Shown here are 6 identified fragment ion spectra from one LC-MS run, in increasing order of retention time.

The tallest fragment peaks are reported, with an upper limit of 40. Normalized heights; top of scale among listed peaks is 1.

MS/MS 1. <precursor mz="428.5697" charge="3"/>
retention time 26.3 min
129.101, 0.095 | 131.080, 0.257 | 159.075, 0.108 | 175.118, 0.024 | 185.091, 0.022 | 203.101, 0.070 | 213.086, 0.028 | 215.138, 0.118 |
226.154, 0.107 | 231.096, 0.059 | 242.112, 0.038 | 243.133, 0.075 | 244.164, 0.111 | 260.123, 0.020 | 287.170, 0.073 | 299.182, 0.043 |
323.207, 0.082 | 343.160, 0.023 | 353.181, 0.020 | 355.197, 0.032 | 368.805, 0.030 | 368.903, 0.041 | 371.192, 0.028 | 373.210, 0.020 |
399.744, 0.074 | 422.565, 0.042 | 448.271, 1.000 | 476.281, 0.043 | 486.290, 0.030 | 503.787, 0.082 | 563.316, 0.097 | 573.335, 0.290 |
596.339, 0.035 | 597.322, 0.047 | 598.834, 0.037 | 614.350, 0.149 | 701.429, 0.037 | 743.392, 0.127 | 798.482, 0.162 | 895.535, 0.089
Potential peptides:
- SATEPPKPSITR, confident, 99%
Theoretical neutral mass: 1282.6881 Da | Precursor error: -0.7 ppm | Residues the ladder does not order: S9-T11
Labelled peaks: y8^2+ = 448.271, y5 = 573.335, a2 = 131.080, y7 = 798.482, internal IT = 215.138, b2 = 159.075, internal PK = 226.154, y10^2+ = 563.316, y8 = 895.535, internal PPK = 323.207, y9-H2O^2+ = 503.787, y7^2+ = 399.744, y5^2+ = 287.170, internal TE-CO = 203.101, internal TE = 231.096, y4 = 476.281, prec-H2O^3+ = 422.565, b3-H2O = 242.112, y11^2+ = 598.834, y6 = 701.429, internal TE-H2O = 213.086, y1 = 175.118, internal PS = 185.091, b3 = 260.123

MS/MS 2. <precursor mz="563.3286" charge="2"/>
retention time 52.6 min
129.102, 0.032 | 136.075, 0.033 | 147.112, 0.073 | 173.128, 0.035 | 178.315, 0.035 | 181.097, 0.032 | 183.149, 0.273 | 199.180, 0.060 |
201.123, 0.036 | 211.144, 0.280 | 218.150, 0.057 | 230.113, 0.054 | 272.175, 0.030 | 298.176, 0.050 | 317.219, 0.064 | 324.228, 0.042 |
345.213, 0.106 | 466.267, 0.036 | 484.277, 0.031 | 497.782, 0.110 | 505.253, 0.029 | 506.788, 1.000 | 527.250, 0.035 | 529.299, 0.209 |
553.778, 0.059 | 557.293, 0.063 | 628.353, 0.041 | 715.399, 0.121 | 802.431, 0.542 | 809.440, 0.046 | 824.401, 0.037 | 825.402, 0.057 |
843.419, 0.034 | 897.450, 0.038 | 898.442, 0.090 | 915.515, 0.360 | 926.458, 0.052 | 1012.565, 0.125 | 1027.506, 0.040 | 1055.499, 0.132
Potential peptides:
- IPLSSVPDVAK, confident, 99%
Theoretical neutral mass: 1124.6441 Da | Precursor error: -1.3 ppm | Residues the ladder does not order: S5-V6, P7-D8
Labelled peaks: y10^2+ = 506.788, y8 = 802.431, y9 = 915.515, b2 = 211.144, a2 = 183.149, y5 = 529.299, y10 = 1012.565, y7 = 715.399, y10-H2O^2+ = 497.782, y1 = 147.112, y3 = 317.219, y2 = 218.150, internal PLS = 298.176, b8 = 809.440, b3 = 324.228, y2-NH3 = 201.123, y1-H2O = 129.102, internal PLSSV = 484.277

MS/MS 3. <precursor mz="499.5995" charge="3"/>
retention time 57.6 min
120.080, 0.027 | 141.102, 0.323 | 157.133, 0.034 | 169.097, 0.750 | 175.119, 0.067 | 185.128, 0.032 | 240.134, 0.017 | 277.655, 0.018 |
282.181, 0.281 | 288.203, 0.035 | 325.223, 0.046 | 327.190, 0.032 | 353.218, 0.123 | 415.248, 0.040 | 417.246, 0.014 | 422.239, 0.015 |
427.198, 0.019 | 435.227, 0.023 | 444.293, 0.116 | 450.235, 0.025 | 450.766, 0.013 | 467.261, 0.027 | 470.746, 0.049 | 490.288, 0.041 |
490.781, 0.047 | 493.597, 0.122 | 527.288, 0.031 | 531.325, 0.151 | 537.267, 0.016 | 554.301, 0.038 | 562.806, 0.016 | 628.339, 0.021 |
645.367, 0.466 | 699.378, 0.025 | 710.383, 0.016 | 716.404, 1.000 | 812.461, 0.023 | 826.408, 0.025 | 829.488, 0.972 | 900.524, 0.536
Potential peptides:
- QPFALATDVHELR, fairly confident, 90%
Theoretical neutral mass: 1495.7783 Da | Precursor error: -1.1 ppm | Residues the ladder does not order: Q1-F3, T7-D8
Labelled peaks: prec-H2O^3+ = 493.597, y1 = 175.119, y8^2+ = 470.746, y4 = 554.301, y2 = 288.203, y5^2+ = 327.190, y9^2+ = 527.288, imm F = 120.080, b8-H2O = 826.408, y7^2+ = 435.227, b6 = 628.339, b4-NH3 = 427.198, y4^2+ = 277.655, y10^2+ = 562.806, y3 = 417.246

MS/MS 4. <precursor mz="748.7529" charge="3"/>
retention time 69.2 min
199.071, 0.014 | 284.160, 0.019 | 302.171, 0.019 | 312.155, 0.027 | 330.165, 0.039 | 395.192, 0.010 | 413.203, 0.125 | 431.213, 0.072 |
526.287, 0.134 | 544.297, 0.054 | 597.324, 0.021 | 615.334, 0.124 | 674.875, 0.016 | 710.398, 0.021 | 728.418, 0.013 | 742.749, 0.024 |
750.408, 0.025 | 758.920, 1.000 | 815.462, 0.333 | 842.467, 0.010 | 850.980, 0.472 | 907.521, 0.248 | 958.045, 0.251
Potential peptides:
- (ac)-SSLTLALPASSLPTAHRPVQR, fairly confident, 90%
Theoretical neutral mass: 2243.2386 Da | Precursor error: -0.8 ppm | Residues the ladder does not order: S1-L3, S10-R21
Labelled peaks: y14^2+ = 758.920, y16^2+ = 850.980, y15^2+ = 815.462, y18^2+ = 958.045, y17^2+ = 907.521, b5-H2O = 526.287, b4-H2O = 413.203, b6 = 615.334, b4 = 431.213, b5 = 544.297, b3 = 330.165, b3-H2O = 312.155, y14-NH3^2+ = 750.408, prec-H2O^3+ = 742.749, b6-H2O = 597.324, y13^2+ = 710.398, a3 = 302.171, y12^2+ = 674.875, b2-H2O = 199.071, b7 = 728.418, y16-NH3^2+ = 842.467

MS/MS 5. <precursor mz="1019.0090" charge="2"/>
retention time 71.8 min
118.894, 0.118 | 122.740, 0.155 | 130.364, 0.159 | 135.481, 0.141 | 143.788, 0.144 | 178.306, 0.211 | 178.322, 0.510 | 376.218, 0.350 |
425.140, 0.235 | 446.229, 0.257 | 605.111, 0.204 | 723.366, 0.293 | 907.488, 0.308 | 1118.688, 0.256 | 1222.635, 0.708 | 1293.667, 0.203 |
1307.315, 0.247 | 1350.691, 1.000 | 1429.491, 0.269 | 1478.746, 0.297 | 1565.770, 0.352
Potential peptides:
- VDIGSSQGASLDALAFEGATK, fairly confident, 90%
Theoretical neutral mass: 2036.0062 Da | Precursor error: -1.4 ppm | Residues the ladder does not order: V1-S5, S10-D12, A13-L14, A15-E17, G18-K21
Labelled peaks: y14 = 1350.691, y12 = 1222.635, y16 = 1565.770, y4 = 376.218, y9 = 907.488, y15 = 1478.746, y7 = 723.366, y13 = 1293.667

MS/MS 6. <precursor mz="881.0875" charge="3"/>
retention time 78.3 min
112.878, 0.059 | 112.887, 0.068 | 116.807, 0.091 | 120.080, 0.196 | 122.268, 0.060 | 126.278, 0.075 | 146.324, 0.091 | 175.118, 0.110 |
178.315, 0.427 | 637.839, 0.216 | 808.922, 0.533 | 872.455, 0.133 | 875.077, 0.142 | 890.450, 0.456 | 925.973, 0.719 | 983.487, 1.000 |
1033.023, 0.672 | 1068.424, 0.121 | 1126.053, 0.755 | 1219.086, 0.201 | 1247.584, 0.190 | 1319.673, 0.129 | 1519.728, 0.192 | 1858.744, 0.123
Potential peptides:
- FGGEGEVDAYGGLDEGLAYLAPERR, fairly confident, 90%
Theoretical neutral mass: 2640.2456 Da | Precursor error: -1.9 ppm | Residues the ladder does not order: G3-E4, G5-E6, G11-D14, E15-R24
Labelled peaks: y18^2+ = 983.487, y21^2+ = 1126.053, y17^2+ = 925.973, y19^2+ = 1033.023, y15^2+ = 808.922, y16^2+ = 890.450, y11^2+ = 637.839, y23^2+ = 1219.086, imm F = 120.080, y24^2+ = 1247.584, prec-H2O^3+ = 875.077, y1 = 175.118

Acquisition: The study's record names Yarrowia lipolytica and Rhodotorula toruloides. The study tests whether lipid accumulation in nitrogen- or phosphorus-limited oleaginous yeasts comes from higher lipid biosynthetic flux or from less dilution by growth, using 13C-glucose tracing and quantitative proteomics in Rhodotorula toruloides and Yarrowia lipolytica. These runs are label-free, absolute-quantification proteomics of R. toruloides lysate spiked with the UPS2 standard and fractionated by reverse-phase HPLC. Sample details: strain: IFO0880; material: cells; method: label-free data-dependent acquisition, Orbitrap Fusion Lumos. Enzyme: trypsin. Frag. method: HCD.